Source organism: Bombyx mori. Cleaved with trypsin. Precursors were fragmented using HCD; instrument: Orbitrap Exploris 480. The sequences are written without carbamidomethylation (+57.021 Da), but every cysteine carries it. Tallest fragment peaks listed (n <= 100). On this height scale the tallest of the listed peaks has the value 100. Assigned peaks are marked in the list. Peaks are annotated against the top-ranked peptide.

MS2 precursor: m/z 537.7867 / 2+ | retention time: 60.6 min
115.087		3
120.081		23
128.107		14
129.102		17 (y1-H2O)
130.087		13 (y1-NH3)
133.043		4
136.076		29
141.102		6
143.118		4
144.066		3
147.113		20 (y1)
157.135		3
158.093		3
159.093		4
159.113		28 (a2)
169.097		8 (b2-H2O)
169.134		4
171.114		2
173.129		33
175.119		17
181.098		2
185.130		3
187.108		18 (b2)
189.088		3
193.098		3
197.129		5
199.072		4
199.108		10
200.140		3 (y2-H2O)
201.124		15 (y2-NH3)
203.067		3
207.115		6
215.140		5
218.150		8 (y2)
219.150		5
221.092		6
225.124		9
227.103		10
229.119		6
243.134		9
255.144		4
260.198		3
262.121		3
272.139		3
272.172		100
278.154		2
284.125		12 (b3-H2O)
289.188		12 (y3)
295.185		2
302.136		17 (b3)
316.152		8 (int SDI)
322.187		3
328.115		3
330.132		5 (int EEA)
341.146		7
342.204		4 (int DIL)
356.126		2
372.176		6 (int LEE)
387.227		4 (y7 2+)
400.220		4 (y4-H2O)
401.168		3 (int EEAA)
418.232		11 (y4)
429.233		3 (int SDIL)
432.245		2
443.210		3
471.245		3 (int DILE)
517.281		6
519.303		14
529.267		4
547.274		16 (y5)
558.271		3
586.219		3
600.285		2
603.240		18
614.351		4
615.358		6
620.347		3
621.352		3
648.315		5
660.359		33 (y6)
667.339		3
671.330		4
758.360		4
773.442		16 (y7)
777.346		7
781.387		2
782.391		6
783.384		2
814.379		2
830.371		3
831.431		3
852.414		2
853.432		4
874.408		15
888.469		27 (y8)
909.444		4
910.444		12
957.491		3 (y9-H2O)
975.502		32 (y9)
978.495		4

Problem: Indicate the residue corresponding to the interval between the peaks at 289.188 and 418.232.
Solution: The spacing of 129.044 matches glutamate (E), whose residue mass is 129.043.

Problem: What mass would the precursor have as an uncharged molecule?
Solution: It comes to 1073.559 Da, via (m/z − 1.00728) × 2.

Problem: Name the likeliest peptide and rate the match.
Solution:
1. VSDILEEAAK, probability 0.99